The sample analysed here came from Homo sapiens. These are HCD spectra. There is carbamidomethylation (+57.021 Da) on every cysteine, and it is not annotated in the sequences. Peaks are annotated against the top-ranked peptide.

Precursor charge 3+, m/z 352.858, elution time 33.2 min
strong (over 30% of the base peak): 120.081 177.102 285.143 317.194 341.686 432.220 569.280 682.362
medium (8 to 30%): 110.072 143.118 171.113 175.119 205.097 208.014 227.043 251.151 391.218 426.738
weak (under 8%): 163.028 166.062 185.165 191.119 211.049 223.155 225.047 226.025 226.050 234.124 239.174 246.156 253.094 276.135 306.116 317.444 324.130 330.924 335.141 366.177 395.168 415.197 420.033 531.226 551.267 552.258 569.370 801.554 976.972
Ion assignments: y1 175.119, y2 246.156, y3 317.194, y4 432.220, y5 569.280, y5++ 285.143, y6 682.362, y6++ 341.686, y7++ 391.218, y8++ 426.738, b2 205.097, b3 276.135, y4-NH3 415.197, y5-H2O 551.267, y5-NH3 552.258, a2 177.102, int. AV-CO 143.118, int. AV 171.113, int. IH-CO 223.155, int. IH 251.151, int. HD 253.094, int. HDA 324.130, int. IHD 366.177, int. HDAA 395.168, immonium H 110.072, immonium F 120.081
Suggested sequence: GFAVIHDAAR (firm, 99%)
Modifications: none; Matched intensity: 91%; Taxon: Homo sapiens; Order taken from the database: G1-F2